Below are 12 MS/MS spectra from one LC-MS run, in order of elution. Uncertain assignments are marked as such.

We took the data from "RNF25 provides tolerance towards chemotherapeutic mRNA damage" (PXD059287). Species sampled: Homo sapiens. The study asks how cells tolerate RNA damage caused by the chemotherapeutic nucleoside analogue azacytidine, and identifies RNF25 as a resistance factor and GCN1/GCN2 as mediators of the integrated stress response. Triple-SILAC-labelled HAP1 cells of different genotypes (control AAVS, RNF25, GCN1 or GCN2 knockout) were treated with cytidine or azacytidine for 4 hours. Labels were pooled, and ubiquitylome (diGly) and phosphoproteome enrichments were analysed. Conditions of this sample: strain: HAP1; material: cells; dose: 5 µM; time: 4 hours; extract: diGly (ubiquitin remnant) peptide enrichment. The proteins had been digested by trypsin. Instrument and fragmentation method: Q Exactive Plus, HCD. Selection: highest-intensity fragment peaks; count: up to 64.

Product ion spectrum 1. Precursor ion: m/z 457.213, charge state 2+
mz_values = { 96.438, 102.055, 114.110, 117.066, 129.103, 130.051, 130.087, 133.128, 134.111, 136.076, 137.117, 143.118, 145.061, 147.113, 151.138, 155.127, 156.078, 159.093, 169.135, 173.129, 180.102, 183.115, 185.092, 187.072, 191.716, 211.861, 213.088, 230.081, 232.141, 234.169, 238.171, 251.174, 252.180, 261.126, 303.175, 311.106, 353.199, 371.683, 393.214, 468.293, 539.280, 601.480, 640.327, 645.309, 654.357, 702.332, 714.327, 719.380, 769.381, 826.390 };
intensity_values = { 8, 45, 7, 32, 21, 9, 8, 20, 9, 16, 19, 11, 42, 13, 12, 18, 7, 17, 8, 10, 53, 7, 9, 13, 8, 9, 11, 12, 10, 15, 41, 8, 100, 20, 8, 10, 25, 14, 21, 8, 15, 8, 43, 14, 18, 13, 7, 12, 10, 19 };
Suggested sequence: SGETWDSK[Label:2H(4)], probability 0.99
Residues whose order the peaks leave open: none
Fragment assignments:
- 151.138: y1
- 238.171: y2
- 353.199: y3
- 539.280: y4
- 640.327: y5
- 826.390: y7
- 145.061: b2
- 133.128: y1-18
- 134.111: y1-17
- 117.066: a2
- 102.055: imm E
- 159.093: imm W

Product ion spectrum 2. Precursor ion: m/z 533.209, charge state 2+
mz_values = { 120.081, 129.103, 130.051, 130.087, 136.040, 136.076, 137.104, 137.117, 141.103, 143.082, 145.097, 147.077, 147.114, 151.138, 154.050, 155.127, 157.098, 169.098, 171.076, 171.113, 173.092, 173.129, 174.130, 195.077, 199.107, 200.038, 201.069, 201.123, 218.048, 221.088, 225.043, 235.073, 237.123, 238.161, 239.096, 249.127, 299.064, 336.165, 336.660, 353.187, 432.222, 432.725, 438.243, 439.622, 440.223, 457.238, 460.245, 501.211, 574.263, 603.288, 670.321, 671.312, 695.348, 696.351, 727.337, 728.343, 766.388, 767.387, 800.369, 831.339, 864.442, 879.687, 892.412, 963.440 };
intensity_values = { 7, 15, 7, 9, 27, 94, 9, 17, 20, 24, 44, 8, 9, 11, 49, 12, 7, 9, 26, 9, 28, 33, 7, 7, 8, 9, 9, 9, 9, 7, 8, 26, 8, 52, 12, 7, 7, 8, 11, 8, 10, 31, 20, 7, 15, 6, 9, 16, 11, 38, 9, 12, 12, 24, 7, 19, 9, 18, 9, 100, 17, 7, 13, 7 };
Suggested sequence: SM[+15.9949]C[+125.0477]YSDGR[+6.0201], probability 0.85 or other, probability 0.15
Fragment assignments:
- 238.161: y2
- 353.187: y3
- 440.223: y4
- 603.288: y5
- 831.339: y6
- 235.073: b2
- 336.165: y3-17
- 171.076: b2-64
- 501.211: prec-64(2+)
- 136.076: imm Y

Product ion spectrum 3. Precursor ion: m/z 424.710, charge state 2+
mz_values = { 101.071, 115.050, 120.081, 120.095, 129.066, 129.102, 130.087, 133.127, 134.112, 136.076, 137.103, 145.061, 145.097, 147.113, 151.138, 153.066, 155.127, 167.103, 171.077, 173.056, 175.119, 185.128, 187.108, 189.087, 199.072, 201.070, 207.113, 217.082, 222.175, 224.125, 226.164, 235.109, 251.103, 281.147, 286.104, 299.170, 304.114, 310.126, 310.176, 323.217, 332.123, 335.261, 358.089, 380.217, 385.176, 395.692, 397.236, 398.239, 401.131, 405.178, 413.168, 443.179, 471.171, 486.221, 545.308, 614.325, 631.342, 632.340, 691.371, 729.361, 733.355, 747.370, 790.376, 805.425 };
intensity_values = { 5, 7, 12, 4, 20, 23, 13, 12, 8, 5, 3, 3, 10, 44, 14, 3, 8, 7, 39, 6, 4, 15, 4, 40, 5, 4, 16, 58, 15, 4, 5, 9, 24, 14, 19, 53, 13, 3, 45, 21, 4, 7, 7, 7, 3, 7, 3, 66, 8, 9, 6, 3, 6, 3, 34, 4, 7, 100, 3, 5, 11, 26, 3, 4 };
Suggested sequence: TDSFVGGR[Label:13C(6)15N(4)], probability 0.99
Residues whose order the peaks leave open: none
Fragment assignments:
- 185.128: y1
- 299.170: y3
- 398.239: y4
- 545.308: y5
- 632.340: y6
- 747.370: y7
- 217.082: b2
- 304.114: b3
- 614.325: y6-18
- 729.361: y7-18
- 199.072: b2-18
- 286.104: b3-18
- 189.087: a2
- 115.050: internal GG
- 207.113: internal SF-28
- 235.109: internal SF
- 120.081: imm F

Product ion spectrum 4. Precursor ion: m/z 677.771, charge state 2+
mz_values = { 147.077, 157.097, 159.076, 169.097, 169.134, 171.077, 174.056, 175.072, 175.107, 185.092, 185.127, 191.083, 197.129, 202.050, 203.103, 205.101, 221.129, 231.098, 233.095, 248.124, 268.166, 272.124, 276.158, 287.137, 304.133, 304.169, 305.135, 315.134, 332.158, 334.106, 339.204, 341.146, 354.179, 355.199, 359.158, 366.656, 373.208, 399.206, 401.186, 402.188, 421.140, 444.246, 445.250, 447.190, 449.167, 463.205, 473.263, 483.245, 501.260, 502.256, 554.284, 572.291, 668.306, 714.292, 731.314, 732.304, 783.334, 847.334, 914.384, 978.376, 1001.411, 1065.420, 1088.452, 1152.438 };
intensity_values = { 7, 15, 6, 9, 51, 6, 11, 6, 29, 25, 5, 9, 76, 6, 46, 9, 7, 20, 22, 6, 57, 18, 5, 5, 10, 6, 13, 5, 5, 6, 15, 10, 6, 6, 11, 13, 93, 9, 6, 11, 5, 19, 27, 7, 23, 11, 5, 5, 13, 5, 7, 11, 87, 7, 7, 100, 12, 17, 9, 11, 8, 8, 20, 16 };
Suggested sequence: TTSSMDPGDMM[Oxidation]R[Label:13C(6)15N(4)], probability 0.80 or TTSSMDPGDM[Oxidation]MR[Label:13C(6)15N(4)], probability 0.20
Fragment assignments (top candidate):
- 185.127: y1
- 332.158: y2
- 463.205: y3
- 732.304: y6
- 366.656: y6(2+)
- 847.334: y7
- 978.376: y8
- 1065.420: y9
- 1152.438: y10
- 203.103: b2
- 268.166: y2-64
- 315.134: y2-17
- 399.206: y3-64
- 668.306: y6-64
- 714.292: y6-18
- 783.334: y7-64
- 1001.411: y9-64
- 185.092: b2-18
- 272.124: b3-18
- 359.158: b4-18
- 175.107: a2
- 334.106: internal SMD
- 421.140: internal SSMD

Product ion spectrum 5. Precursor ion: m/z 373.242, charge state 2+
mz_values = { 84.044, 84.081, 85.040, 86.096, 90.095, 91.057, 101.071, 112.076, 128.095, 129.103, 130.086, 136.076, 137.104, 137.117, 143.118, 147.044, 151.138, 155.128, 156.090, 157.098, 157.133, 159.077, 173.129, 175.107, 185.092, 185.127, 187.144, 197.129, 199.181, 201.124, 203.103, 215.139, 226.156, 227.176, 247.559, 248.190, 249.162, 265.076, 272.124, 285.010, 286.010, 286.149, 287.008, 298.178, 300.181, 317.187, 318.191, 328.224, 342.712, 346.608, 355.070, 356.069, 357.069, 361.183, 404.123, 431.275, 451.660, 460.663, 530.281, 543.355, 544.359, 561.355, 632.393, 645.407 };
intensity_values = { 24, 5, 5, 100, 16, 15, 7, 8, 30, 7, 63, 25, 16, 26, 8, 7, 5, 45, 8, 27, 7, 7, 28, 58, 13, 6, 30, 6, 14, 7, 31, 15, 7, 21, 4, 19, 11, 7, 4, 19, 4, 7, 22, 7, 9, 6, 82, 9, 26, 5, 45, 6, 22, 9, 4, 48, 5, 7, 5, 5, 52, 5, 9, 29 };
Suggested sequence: LAEALPK[Label:2H(4)], probability 0.30 or other, probability 0.70
Fragment assignments:
- 151.138: y1
- 248.190: y2
- 561.355: y5
- 632.393: y6
- 185.127: b2
- 157.133: a2
- 84.044: imm E-18
- 86.096: imm L/I

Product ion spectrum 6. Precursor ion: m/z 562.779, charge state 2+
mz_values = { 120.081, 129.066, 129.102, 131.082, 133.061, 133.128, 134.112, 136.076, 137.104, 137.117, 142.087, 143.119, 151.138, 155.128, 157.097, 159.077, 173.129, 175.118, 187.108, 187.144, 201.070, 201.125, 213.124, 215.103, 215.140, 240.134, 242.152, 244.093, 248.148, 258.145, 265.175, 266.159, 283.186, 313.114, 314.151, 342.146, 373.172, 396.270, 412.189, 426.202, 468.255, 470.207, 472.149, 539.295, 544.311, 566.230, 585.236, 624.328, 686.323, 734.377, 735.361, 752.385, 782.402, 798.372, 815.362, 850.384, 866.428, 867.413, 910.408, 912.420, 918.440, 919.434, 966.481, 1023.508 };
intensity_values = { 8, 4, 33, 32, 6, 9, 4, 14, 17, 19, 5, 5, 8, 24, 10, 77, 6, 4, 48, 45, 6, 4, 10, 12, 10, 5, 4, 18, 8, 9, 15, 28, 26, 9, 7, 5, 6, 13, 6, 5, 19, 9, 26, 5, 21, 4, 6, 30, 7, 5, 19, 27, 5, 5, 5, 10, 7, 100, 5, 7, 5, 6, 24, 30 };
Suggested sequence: TGVDQC[+125.0477]IQK[+8.0142], probability 0.90
Fragment assignments:
- 155.128: y1
- 283.186: y2
- 396.270: y3
- 624.328: y4
- 752.385: y5
- 867.413: y6
- 966.481: y7
- 1023.508: y8
- 159.077: b2
- 258.145: b3
- 373.172: b4
- 137.117: y1-18
- 265.175: y2-18
- 266.159: y2-17
- 735.361: y5-17
- 850.384: y6-17
- 240.134: b3-18
- 131.082: a2
- 129.102: internal GV-28
- 157.097: internal GV
- 187.108: internal VD-28
- 215.103: internal VD
- 242.152: internal IQ
- 244.093: internal DQ
- 314.151: internal C[+125.0477]I-28
- 342.146: internal C[+125.0477]I
- 470.207: internal QC[+125.0477]I
- 472.149: internal DQC[+125.0477]
- 585.236: internal DQC[+125.0477]I

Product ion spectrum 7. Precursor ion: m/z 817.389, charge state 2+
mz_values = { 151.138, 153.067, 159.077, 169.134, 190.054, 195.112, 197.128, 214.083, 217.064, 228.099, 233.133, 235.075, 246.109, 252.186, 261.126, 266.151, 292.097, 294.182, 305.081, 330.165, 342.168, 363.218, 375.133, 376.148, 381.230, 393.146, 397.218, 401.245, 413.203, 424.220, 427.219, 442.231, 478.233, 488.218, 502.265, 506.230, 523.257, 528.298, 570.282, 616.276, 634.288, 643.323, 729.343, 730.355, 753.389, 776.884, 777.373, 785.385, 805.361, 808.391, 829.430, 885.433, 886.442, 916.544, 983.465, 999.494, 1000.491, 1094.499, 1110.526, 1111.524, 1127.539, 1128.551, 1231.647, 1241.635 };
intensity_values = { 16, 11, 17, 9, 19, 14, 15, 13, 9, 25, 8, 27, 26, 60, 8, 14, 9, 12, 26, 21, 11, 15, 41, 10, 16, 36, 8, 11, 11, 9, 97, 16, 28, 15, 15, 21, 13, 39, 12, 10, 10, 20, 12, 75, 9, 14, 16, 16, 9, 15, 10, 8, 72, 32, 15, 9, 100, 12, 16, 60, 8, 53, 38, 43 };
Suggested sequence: TGSM[Oxidation]LQNGVSDFETK[Label:2H(4)], probability 0.99
Residues whose order the peaks leave open: T1-G2
Fragment assignments:
- 151.138: y1
- 252.186: y2
- 381.230: y3
- 528.298: y4
- 643.323: y5
- 730.355: y6
- 829.430: y7
- 886.442: y8
- 1000.491: y9
- 1128.551: y10
- 1241.635: y11
- 159.077: b2
- 246.109: b3
- 393.146: b4
- 506.230: b5
- 634.288: b6
- 805.361: b8
- 363.218: y3-18
- 983.465: y9-17
- 1111.524: y10-17
- 729.343: y13-18(2+)
- 228.099: b3-18
- 375.133: b4-18
- 442.231: b5-64
- 488.218: b5-18
- 616.276: b6-18
- 478.233: a5
- 808.391: prec-18(2+)
- 217.064: internal SM[Oxidation]-18
- 233.133: internal M[Oxidation]L-28
- 235.075: internal SM[Oxidation]
- 261.126: internal M[Oxidation]L
- 292.097: internal GSM[Oxidation]

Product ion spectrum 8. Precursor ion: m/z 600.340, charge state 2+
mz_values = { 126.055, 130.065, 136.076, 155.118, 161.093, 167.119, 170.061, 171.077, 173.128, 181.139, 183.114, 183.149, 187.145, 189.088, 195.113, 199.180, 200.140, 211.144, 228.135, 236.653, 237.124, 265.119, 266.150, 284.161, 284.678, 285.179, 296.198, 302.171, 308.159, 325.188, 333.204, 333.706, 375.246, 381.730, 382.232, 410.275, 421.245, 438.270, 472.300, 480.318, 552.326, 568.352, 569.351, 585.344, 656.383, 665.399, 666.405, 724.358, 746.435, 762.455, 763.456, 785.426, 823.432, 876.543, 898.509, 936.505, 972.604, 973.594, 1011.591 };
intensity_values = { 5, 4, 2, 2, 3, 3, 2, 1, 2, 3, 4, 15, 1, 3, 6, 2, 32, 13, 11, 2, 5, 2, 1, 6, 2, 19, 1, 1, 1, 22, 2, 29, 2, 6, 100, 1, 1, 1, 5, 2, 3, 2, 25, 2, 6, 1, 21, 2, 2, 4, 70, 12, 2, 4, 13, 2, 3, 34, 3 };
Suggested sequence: TSIIEAQYLR[Label:13C(6)], probability 0.90
Residues whose order the peaks leave open: T1-S2, Q7-L9
Fragment assignments:
- 181.139: y1
- 585.344: y4
- 656.383: y5
- 785.426: y6
- 898.509: y7
- 1011.591: y8
- 189.088: b2
- 302.171: b3
- 171.077: b2-18
- 284.161: b3-18
- 161.093: a2
- 136.076: imm Y

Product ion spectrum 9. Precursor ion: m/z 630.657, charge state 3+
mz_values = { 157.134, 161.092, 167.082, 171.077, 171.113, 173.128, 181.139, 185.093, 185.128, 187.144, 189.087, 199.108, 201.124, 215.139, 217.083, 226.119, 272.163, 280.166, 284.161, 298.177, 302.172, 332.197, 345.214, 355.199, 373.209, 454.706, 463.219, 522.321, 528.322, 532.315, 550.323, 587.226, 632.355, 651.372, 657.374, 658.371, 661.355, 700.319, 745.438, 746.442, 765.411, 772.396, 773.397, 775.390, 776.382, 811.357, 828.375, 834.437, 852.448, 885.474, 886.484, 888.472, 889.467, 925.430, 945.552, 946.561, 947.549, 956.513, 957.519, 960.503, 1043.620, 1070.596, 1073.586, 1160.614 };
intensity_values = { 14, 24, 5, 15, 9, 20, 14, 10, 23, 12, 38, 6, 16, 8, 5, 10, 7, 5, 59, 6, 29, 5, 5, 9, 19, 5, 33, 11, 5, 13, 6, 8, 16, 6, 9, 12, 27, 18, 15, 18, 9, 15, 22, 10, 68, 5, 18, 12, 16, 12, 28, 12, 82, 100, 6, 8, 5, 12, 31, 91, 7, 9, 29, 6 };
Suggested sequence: TPPLLENSLPQC[+125.0477]YQR[+6.0201], probability 0.90
Fragment assignments:
- 181.139: y1
- 700.319: y4
- 828.375: y5
- 925.430: y6
- 463.219: y6(2+)
- 199.108: b2
- 651.372: b6
- 765.411: b7
- 852.448: b8
- 811.357: y5-17
- 454.706: y6-17(2+)
- 834.437: b8-18
- 171.113: a2
- 280.166: internal SLP-18
- 298.177: internal SLP
- 550.323: internal PPLLE

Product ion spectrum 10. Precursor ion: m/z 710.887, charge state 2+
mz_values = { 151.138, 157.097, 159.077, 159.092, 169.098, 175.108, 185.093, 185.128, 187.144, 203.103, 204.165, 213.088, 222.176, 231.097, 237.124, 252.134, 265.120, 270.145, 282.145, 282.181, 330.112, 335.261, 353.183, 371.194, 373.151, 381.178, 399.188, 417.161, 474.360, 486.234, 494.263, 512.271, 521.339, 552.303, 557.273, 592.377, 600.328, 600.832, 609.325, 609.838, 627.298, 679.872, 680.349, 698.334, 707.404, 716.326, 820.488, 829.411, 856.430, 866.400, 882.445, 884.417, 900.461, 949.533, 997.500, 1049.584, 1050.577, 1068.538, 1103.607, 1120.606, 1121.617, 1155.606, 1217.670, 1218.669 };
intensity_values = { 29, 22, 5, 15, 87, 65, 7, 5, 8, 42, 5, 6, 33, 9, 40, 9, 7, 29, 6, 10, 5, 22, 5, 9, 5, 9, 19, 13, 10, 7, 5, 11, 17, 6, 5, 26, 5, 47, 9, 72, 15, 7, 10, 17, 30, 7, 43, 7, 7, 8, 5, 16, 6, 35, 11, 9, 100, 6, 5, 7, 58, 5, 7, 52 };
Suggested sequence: TTPATELDAWLAK[Label:2H(4)], probability 0.99
Residues whose order the peaks leave open: none
Fragment assignments:
- 151.138: y1
- 222.176: y2
- 335.261: y3
- 521.339: y4
- 592.377: y5
- 707.404: y6
- 820.488: y7
- 949.533: y8
- 1050.577: y9
- 1121.617: y10
- 1218.669: y11
- 609.838: y11(2+)
- 203.103: b2
- 371.194: b4
- 204.165: y2-18
- 1103.607: y10-18
- 552.303: y10-18(2+)
- 600.832: y11-18(2+)
- 185.093: b2-18
- 282.145: b3-18
- 353.183: b4-18
- 175.108: a2
- 169.098: internal PA
- 185.128: internal LA
- 213.088: internal TE-18
- 231.097: internal TE
- 252.134: internal TPA-18
- 270.145: internal TPA
- 373.151: internal DAW
- 399.188: internal PATE
- 486.234: internal LDAW
- 512.271: internal PATEL
- 627.298: internal PATELD
- 159.092: imm W

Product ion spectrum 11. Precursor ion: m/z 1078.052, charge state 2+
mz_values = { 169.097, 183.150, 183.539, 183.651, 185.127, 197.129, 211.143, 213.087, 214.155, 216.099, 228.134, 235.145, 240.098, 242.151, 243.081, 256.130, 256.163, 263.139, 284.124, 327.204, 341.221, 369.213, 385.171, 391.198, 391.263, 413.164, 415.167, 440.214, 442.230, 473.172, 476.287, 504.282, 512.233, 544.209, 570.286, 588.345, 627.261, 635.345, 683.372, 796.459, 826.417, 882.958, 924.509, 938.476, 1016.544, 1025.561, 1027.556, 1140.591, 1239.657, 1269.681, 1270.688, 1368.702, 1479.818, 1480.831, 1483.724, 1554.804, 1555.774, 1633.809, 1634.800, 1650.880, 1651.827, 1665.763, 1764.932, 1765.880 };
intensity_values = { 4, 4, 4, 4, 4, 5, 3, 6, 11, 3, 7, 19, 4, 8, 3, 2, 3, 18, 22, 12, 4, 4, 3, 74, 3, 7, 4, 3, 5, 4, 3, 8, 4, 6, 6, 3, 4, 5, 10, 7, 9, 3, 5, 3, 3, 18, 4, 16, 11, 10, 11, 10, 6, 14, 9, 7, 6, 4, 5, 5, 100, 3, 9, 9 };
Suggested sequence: YVQLPADEVDTQLLQDAAR[Label:13C(6)15N(4)], probability 0.99
Residues whose order the peaks leave open: Y1-V2, P5-A6
Fragment assignments:
- 185.127: y1
- 256.163: y2
- 327.204: y3
- 442.230: y4
- 570.286: y5
- 683.372: y6
- 796.459: y7
- 924.509: y8
- 1025.561: y9
- 1140.591: y10
- 1239.657: y11
- 1368.702: y12
- 1483.724: y13
- 1651.827: y15
- 826.417: y15(2+)
- 882.958: y16(2+)
- 263.139: b2
- 391.198: b3
- 504.282: b4
- 1633.809: y15-18
- 1634.800: y15-17
- 938.476: y17-17(2+)
- 235.145: a2
- 476.287: a4
- 169.097: internal PA
- 183.150: internal LP-28
- 211.143: internal LP
- 214.155: internal QL-28
- 228.134: internal VQ
- 242.151: internal QL
- 284.124: internal PAD
- 341.221: internal VQL
- 512.233: internal PADEV
- 627.261: internal PADEVD

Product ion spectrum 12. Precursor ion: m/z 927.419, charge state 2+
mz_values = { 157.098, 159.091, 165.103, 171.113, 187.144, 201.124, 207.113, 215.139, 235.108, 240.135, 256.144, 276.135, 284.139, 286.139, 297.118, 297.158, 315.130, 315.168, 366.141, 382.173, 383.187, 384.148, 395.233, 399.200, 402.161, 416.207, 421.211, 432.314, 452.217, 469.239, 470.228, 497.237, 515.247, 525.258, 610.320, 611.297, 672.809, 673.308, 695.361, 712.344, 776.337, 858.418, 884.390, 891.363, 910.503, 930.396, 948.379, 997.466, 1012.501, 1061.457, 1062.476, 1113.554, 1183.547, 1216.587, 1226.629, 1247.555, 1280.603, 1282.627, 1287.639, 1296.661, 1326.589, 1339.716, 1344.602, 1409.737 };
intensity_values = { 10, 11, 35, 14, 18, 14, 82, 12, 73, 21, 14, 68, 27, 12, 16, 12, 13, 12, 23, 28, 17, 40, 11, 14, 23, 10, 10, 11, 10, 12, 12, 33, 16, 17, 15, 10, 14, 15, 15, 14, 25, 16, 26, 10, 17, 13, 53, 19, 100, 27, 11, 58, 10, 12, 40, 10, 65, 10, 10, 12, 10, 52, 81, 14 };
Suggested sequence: SFFQPWLGDTGSDM[Oxidation]NK[Label:13C(6)15N(2)], probability 0.99
Residues whose order the peaks leave open: S1-F2, T10-D13, M14-K16
Fragment assignments:
- 416.207: y3
- 776.337: y7
- 891.363: y8
- 948.379: y9
- 1061.457: y10
- 1247.555: y11
- 1344.602: y12
- 672.809: y12(2+)
- 235.108: b2
- 382.173: b3
- 884.390: y9-64
- 997.466: y10-64
- 1183.547: y11-64
- 1280.603: y12-64
- 1326.589: y12-18
- 207.113: a2
- 286.139: internal LGD
- 159.091: imm W
- 673.308: y12(2+) 13C